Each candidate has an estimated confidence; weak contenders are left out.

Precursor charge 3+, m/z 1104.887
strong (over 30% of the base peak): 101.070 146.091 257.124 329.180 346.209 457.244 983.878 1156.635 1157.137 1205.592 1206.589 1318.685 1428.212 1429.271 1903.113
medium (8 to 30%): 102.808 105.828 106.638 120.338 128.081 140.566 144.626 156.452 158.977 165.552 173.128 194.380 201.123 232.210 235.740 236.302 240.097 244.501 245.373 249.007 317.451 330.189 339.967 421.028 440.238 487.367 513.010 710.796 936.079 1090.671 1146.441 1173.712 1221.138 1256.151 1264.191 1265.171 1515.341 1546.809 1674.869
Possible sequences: {"TVQQPTESEPVTINIQDLLSC(cam)SNFAVQHR isolated at M+1": 0.60}
Observed mass: 3311.639 Da (M+1 peak)
Peak labels:
| m/z | ion |
|---|---|
| 440.24 | y3 |
| 1221.14 | y21 2+ |
| 1428.21 | y25 2+ |
| 201.12 | b2 |
| 329.18 | b3 |
| 457.24 | b4 |
| 173.13 | a2 |
| 101.07 | immonium Q |

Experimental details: The sample originates from Homo sapiens. Proteins were cut into peptides with trypsin. Precursor fragmentation: HCD.